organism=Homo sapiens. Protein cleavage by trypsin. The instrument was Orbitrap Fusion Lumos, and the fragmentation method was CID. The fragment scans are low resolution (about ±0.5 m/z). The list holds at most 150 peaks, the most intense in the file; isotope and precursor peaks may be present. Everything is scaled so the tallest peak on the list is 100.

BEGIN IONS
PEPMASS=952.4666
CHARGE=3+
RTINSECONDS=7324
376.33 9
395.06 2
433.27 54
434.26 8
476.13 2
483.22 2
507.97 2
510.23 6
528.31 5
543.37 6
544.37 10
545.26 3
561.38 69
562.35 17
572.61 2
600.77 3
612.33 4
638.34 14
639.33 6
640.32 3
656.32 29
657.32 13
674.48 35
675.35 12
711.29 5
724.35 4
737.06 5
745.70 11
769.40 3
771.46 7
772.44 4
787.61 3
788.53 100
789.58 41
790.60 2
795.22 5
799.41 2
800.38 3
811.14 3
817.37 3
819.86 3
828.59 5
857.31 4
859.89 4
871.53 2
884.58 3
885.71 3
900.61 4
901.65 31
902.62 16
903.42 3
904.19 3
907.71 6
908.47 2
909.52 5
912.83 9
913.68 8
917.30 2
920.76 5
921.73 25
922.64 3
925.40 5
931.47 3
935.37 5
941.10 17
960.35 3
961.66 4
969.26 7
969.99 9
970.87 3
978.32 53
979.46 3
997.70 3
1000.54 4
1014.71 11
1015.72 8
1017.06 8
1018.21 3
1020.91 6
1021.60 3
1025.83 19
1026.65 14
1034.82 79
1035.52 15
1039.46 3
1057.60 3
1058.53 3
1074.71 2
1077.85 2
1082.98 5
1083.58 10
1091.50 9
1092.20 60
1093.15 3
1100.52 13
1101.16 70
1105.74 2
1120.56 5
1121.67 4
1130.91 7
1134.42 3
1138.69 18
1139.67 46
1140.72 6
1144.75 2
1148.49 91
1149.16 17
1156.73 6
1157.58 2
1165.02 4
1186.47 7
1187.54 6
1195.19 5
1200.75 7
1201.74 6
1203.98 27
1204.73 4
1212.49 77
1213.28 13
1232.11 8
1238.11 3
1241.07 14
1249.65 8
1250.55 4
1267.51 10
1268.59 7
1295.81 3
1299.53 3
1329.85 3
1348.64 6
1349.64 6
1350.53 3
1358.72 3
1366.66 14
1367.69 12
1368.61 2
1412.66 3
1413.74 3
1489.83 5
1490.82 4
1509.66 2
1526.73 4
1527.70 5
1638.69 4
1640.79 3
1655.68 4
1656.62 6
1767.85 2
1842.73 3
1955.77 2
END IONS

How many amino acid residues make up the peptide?
The peptide is 23 residues long.

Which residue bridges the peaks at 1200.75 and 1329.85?
They sit 129.10 apart, and that matches glutamate (E) (residue mass 129.04).

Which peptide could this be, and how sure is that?
EHNFQPGDNVEVC(cam)EGELINLQGK(tmt)
Confidence: near certain, 99%

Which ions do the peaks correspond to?
788.53 y5; 1148.49 b20^2; 1034.82 b18^2; 1212.49 b21^2; 561.38 y3; 433.27 y2; 978.32 b17^2; 789.58 y5 isotope; 674.48 y4; 901.65 y6; 656.32 b5; 921.73 b16^2; 1025.83 b18-H2O^2 or b18-NH3^2; 562.35 y3 isotope; 902.62 y6 isotope; 1366.66 b12; 638.34 b5-H2O; 1100.52 y18^2; 657.32 b5 isotope; 1367.69 b12 isotope; 675.35 y4 isotope; 1014.71 y7; 745.70 y11^2; 544.37 y3-NH3; 1267.51 b11; 1091.50 b19^2; 376.33 y1; 912.83 b16-H2O^2 or b16-NH3^2; 434.26 y2 isotope; 1015.72 y7 isotope; 771.46 y5-NH3; 1268.59 b11 isotope; 1200.75 y9; 510.23 b4-H2O; 543.37 y3-H2O; 1348.64 b12-H2O; 1201.74 y9 isotope; 528.31 b4; 925.40 b8; 1120.56 b10-H2O; 1489.83 y11; 1527.70 b13 isotope; 772.44 y5-NH3 isotope; 1121.67 b10-H2O isotope; 1526.73 b13; 1490.82 y11 isotope; 1655.68 b14; 884.58 y6-NH3; 1039.46 b9; 1238.11 y20^2; 1329.85 y10; 997.70 y7-NH3; 545.26 y3-NH3 isotope

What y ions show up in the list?
y1, y2, y3, y4, y5, y6, y7, y9, y10, y11, y18 and y20.

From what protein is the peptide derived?
Transcription elongation factor SPT5 (SUPT5H, O00267), residues 417 to 439.